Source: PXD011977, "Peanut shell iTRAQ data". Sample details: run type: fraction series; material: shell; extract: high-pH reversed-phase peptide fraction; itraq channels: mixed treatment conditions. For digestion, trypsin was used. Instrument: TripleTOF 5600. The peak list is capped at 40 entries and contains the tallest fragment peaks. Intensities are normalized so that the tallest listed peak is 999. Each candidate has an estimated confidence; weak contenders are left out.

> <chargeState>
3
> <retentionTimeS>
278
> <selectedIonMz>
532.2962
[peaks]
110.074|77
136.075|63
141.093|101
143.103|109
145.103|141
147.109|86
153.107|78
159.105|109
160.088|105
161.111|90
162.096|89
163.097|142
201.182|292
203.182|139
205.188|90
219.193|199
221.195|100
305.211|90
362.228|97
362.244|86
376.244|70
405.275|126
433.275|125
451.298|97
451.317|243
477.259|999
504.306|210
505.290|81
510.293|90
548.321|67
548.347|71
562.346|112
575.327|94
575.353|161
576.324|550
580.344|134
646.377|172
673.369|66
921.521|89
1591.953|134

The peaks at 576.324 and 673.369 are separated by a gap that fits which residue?
The separation is 97.045, consistent with proline (P) at residue mass 97.053.

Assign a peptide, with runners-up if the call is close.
{"(itraq8)-GDVPPSSAEK(itraq8)": 0.99}

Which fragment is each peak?
305.211 -> whole tag; 362.228 -> b1; 451.317 -> y1; 477.259 -> b2; 510.293 -> y7^2+; 548.321 -> a3; 562.346 -> y2-H2O; 576.324 -> b3; 673.369 -> b4